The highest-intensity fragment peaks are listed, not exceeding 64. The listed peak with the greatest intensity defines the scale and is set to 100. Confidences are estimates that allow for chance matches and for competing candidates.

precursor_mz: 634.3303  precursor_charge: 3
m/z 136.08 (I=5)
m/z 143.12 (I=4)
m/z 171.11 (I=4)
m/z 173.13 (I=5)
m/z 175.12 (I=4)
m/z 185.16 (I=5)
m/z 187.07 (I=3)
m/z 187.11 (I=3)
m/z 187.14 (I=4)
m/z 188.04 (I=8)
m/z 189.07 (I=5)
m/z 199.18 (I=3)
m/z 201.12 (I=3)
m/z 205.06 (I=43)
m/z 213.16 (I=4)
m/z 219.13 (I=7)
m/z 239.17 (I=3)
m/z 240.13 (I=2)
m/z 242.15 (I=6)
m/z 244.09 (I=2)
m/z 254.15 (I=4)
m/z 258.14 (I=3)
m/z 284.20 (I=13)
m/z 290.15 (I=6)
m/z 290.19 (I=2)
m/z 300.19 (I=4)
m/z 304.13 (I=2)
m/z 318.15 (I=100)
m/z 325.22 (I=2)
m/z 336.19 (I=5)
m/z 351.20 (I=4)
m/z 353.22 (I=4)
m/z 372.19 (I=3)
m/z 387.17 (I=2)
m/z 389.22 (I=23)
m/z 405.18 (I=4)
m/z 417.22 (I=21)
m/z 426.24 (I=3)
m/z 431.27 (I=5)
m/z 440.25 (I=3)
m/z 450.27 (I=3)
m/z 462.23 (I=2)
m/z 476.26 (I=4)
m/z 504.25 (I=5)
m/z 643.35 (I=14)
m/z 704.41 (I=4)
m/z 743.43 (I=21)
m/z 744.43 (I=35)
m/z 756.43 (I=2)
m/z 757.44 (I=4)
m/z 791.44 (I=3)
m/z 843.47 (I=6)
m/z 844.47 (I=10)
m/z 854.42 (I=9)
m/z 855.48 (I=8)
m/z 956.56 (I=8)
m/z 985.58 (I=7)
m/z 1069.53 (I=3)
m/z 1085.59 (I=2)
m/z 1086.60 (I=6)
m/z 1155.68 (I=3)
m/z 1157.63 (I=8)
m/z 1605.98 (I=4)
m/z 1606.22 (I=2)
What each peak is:
y1: 175.12
y3: 431.27
y5: 643.35
y6: 756.43
y7: 843.47
y8: 956.56
y9: 1085.59
b2: 189.07
Likeliest peptide: MGVTLNEAELSLPDKQR, probability 0.90
PTMs: none
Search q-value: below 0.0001
Organism: Schistosoma mansoni
Observed mass: 1899.969 Da
Order not shown by the fragments: M1-G2, V3-A8, P13-D14, K15-Q16

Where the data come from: The sample derives from Schistosoma mansoni. Conditions of this sample: material: esophageal fragment of adult worm; time: adult, 45 days after mouse infection. Proteins were subjected to digestion with trypsin. The instrument was Q Exactive HF.